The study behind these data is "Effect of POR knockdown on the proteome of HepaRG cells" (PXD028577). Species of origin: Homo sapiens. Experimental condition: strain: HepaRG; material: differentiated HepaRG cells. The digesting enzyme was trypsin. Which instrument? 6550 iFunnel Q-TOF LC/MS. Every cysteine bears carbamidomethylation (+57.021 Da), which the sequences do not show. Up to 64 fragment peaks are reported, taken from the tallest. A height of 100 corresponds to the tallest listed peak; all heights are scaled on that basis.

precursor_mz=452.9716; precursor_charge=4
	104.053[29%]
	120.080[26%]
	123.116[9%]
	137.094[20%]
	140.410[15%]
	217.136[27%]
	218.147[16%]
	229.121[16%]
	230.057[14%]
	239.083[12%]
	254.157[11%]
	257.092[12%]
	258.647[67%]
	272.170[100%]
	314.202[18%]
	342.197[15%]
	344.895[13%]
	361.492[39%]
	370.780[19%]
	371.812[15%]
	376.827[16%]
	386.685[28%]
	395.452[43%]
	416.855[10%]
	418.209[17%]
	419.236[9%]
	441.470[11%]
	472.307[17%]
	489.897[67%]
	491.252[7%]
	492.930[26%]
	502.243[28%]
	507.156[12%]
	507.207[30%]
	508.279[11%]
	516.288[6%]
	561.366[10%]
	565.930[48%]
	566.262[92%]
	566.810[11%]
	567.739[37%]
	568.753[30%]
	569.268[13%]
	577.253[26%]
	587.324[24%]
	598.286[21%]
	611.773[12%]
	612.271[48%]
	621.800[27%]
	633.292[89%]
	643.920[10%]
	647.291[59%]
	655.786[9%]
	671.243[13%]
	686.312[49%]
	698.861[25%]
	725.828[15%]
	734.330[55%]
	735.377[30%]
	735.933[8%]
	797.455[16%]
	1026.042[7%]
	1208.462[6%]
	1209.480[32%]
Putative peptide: IDIPSFDWPIAPFPR + a calcium ion in place of two protons (+37.947 Da) (site open)
Match probability: 90%
Protein: 4-aminobutyrate aminotransferase, mitochondrial (ABAT, P80404) | Taxon: Homo sapiens
What each peak is: [(120.080, "immonium F"), (229.121, "b2"), (254.157, "y2-H2O"), (258.647, "y4++"), (272.170, "y2"), (314.202, "a3"), (342.197, "b3"), (419.236, "y3"), (508.279, "b5-H2O"), (516.288, "y4"), (568.753, "y9++"), (587.324, "y5"), (633.292, "y10-H2O++"), (725.828, "y12-NH3++"), (734.330, "y12++"), (797.455, "y7")]